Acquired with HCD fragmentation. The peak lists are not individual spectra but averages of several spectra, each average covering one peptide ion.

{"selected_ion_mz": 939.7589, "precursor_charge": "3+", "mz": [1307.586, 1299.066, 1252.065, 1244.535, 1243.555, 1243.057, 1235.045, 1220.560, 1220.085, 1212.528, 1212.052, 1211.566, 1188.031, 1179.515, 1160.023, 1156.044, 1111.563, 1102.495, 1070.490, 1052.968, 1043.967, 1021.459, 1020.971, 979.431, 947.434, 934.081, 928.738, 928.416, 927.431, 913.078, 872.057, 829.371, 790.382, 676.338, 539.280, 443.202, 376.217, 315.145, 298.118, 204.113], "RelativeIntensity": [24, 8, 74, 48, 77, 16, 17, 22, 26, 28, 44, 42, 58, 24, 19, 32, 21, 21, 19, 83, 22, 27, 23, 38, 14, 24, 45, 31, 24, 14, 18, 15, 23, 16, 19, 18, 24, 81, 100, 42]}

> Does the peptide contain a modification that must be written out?
The answer is yes: carbamidomethylation on C9 and oxidation on M12.

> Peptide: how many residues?
Its length is 23 residues.

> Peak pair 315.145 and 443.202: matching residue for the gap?
The step is 128.057; glutamine (Q) has residue mass 128.059 and matches it.

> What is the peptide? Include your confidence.
1. WQQGNVFSC[Carbamidomethyl]SVM[Oxidation]HEALHNHYTQK [fairly high]
2. WQQGNVFSC[Carbamidomethyl]SVMH[Oxidation]EALHNHYTQK [very low]
Same sequence; the site is what is uncertain.

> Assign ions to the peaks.
* 376.217 = y3
* 539.280 = y4
* 676.338 = y5
* 790.382 = y6
* 927.431 = y7
* 1111.563 = y9
* 979.431 = y16^2+
* 1052.968 = y17^2+
* 1102.495 = y18^2+
* 1188.031 = y20^2+
* 1252.065 = y21^2+
* 315.145 = b2
* 443.202 = b3
* 947.434 = b8
* 1020.971 = y17-64^2+
* 1043.967 = y17-18^2+
* 1070.490 = y18-64^2+
* 1156.044 = y20-64^2+
* 1179.515 = y20-17^2+
* 1243.057 = y21-18^2+
* 1243.555 = y21-17^2+
* 1307.586 = y22-17^2+
* 298.118 = b2-17
* 1212.528 = b20-18^2+
* 934.081 = p-17^3+
* 1021.459 = y17-64^2+ 13C

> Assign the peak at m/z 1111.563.
Ion: y9. m/z: 1111.563. Corresponds to the last 9 residues (ALHNHYTQK), charge 1+.

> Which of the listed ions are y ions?
y3, y4, y5, y6, y7, y9, y16, y17, y18, y20 and y21.

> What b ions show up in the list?
b2, b3 and b8.

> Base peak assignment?
Ion b2-17 is the peak at m/z 298.118: the first 2 residues (WQ), charge 1+ after loss of ammonia.